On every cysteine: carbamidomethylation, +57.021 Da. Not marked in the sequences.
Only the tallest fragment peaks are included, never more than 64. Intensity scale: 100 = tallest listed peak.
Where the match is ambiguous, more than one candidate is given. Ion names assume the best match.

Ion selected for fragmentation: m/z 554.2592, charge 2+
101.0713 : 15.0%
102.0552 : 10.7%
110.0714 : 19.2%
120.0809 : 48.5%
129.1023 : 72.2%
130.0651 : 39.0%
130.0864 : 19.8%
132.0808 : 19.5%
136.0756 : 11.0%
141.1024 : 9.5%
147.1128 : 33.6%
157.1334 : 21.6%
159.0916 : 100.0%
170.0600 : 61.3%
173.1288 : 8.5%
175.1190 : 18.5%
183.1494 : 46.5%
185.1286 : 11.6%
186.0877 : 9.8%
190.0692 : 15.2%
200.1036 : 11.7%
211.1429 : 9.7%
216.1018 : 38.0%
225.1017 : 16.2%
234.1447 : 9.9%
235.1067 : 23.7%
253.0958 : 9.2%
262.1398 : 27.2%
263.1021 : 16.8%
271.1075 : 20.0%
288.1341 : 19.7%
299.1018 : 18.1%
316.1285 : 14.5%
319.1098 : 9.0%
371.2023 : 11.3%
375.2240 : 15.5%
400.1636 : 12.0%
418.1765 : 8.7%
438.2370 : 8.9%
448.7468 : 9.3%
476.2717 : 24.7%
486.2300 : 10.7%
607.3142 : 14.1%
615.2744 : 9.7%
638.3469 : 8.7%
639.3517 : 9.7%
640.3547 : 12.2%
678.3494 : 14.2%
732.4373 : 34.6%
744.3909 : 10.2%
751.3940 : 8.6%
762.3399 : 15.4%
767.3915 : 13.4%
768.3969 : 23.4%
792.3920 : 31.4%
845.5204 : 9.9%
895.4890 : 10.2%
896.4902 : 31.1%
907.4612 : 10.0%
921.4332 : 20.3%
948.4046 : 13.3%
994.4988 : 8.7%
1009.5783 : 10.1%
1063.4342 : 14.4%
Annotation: W immonium at 159.0916 | y1-H2O at 129.1023 | y1 at 147.1128 | y7 at 792.3920 | y2 at 262.1398 | y4 at 476.2717 | y8 at 921.4332 | y1-NH3 at 130.0864 | a2 at 288.1341 | y3 at 375.2240 | b2 at 316.1285 | y6 at 678.3494 | y5 at 607.3142 | E immonium at 102.0552 | int(NAMT) at 418.1765
Best candidate: WENAMTIDK
Estimated probability: 99%
Next best: none close
PTMs: none
Monoisotopic mass: 1106.5066 Da
Mass error: -2.5 ppm
Share of listed intensity explained: 34%
Backbone bonds with an ion: 8 of 8
Neutral mass: 1106.504 Da

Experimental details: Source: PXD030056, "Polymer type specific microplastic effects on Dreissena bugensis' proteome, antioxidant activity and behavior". The sample material stems from Dreissena rostriformis bugensis. The sample: material: digestive gland. Enzymatic digestion was performed using trypsin. The experiment used Q Exactive HF-X as its mass spectrometer.